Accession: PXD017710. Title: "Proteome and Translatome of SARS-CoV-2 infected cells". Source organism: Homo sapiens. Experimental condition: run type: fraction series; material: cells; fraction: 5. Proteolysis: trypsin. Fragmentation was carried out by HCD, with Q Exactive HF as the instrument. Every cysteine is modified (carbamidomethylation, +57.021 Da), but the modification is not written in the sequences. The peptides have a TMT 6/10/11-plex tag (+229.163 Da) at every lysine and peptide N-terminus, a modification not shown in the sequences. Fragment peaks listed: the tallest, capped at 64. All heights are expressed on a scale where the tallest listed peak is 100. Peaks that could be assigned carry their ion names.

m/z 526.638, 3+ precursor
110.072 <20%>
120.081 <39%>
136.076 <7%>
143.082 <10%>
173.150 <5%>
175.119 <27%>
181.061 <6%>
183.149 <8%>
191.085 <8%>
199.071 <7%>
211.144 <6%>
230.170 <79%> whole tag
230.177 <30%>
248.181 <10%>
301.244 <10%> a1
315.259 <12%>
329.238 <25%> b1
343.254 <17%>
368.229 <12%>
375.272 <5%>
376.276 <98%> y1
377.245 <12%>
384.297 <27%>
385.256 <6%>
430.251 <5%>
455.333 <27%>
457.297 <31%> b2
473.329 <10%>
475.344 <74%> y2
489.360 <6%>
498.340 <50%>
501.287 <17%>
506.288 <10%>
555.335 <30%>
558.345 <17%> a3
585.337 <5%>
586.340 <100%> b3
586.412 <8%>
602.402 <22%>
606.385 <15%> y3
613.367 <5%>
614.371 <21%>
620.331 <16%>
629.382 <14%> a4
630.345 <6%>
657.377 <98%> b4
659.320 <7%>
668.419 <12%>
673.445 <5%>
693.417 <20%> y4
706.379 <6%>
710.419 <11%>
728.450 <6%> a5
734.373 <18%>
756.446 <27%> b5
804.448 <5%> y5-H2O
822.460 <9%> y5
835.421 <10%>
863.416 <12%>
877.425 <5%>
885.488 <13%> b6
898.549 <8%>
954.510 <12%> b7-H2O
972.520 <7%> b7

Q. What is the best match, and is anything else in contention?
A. VQEAVESMVK (99%)
Likely co-fragmented peptide: EAALPPVSPLK, 3+, precursor 527.33. Ions: 430.251: b2 | 489.360: y2 | 501.287: b3 | 586.412: y3 | 614.371: b4 | 673.445: y4